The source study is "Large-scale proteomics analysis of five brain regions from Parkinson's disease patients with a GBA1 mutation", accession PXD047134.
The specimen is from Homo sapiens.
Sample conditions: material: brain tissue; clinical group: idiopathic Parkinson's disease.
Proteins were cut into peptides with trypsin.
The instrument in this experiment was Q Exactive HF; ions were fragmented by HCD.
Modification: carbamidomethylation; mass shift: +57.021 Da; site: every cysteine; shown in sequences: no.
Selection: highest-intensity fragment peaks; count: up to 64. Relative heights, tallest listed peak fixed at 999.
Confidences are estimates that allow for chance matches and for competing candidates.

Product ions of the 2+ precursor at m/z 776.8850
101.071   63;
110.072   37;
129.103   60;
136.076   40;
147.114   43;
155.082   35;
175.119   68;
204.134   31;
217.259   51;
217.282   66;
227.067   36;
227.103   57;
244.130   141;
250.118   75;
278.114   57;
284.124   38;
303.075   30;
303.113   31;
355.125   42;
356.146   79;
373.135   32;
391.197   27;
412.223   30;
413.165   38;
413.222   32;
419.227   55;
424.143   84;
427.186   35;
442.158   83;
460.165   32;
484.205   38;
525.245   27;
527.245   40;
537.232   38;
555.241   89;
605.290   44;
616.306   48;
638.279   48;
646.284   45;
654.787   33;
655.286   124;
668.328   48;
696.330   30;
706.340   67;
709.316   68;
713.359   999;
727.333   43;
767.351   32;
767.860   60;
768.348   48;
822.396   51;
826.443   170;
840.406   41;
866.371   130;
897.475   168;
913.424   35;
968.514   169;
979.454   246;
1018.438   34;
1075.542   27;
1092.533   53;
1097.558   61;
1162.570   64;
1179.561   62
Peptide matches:
1) TAGPEEAALPPEQSR, 0.99
Monoisotopic mass: 1551.7529 Da
Precursor mass error: +1.6 ppm
Share of listed intensity explained: 49%
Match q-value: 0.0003
Source protein: Thioredoxin-related transmembrane protein 4 (TMX4, Q9H1E5)
Location: 24-38
Protein's organism: Homo sapiens
Peptide ends: one end was not made by the enzyme
Residues the ladder does not order: T1-E5, P11-S14
Fragment ions: 713.359 y6; 826.443 y7; 968.514 y9; 897.475 y8; 356.146 internal PEE; 175.119 y1; 709.316 b8-H2O; 101.071 imm Q; 1097.558 y10; 227.103 internal PE; 822.396 b9-H2O; 616.306 y5; 638.279 b7-H2O; 605.290 y11-NH3^2; 727.333 b8; 840.406 b9; 284.124 internal GPE; 413.165 internal GPEE; 427.186 internal PEEA; 155.082 b2-H2O; 696.330 y6-NH3